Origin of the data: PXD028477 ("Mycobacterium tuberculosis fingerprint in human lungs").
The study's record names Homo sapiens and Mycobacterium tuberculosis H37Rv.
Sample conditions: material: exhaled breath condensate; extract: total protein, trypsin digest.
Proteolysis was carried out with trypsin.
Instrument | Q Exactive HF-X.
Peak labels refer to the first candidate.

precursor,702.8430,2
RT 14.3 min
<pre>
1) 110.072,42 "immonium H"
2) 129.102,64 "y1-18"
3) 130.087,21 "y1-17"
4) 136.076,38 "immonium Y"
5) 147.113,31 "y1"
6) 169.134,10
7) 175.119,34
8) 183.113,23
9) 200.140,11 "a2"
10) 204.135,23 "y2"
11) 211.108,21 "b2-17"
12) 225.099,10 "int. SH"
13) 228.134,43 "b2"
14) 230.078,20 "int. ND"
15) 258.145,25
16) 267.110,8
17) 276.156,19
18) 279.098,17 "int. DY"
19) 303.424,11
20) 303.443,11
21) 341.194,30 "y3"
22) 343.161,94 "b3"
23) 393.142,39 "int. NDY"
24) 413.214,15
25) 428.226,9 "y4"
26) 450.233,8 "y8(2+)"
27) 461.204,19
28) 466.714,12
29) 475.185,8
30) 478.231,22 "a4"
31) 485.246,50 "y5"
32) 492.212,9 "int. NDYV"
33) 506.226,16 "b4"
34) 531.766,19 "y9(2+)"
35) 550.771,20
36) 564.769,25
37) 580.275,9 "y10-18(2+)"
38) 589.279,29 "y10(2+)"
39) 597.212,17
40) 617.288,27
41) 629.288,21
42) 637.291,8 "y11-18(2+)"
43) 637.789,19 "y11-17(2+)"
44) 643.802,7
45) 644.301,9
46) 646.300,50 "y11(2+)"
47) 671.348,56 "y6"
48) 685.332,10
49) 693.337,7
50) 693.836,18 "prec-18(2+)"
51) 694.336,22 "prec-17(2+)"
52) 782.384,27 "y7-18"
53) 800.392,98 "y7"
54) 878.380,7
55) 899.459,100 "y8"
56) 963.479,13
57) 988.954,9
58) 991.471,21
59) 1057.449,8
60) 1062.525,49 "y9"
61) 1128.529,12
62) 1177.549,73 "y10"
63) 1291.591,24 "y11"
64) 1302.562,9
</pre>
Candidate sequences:
#1 INDYVEK(cm)GSHGK (confidence 75%)
#2 other (confidence 25%)